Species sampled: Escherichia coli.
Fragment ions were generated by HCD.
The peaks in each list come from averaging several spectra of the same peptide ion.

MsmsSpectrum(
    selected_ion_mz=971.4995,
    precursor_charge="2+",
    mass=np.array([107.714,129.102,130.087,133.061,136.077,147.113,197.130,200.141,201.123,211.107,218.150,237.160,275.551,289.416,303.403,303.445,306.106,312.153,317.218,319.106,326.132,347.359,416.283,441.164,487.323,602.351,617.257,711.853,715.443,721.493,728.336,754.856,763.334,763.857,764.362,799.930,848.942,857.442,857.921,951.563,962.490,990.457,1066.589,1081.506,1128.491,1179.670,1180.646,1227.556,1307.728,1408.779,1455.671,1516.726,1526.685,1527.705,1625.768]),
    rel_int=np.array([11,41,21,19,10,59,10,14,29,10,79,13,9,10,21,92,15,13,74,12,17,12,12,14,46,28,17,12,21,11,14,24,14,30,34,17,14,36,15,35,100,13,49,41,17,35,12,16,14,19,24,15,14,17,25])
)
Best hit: EVDW[Trp->Kynurenin]TQLDHVIDAVVAK (0.99)
Formula: C86H136N22O29 | Calculated mass: 1940.9844 Da | Protein: NADH-quinone oxidoreductase subunit G (nuoG, P33602)
Peaks accounted for: y1+ = 147.113 | y2+ = 218.150 | y3+ = 317.218 | y4+ = 416.283 | y5+ = 487.323 | y6+ = 602.351 | y7+ = 715.443 | y9+ = 951.563 | y10+ = 1066.589 | y11+ = 1179.670 | y12+ = 1307.728 | y13+ = 1408.779 | y14++ = 799.930 | y15++ = 857.442 | b6+ = 763.334 | b9+ = 1128.491 | b10+ = 1227.556 | b12+ = 1455.671 | b12++ = 728.336 | b13++ = 763.857 | b14+ = 1625.768 | y1-H2O+ = 129.102 | y1-NH3+ = 130.087 | y2-H2O+ = 200.141 | b2-H2O+ = 211.107 | b3-H2O+ = 326.132 | b5-H2O+ = 617.257 | b13-H2O++ = 754.856 | a2+ = 201.123 | p-H2O++ = 962.490 | int. DW[Trp->Kynurenin] = 306.106 | b13++ M+1 = 764.362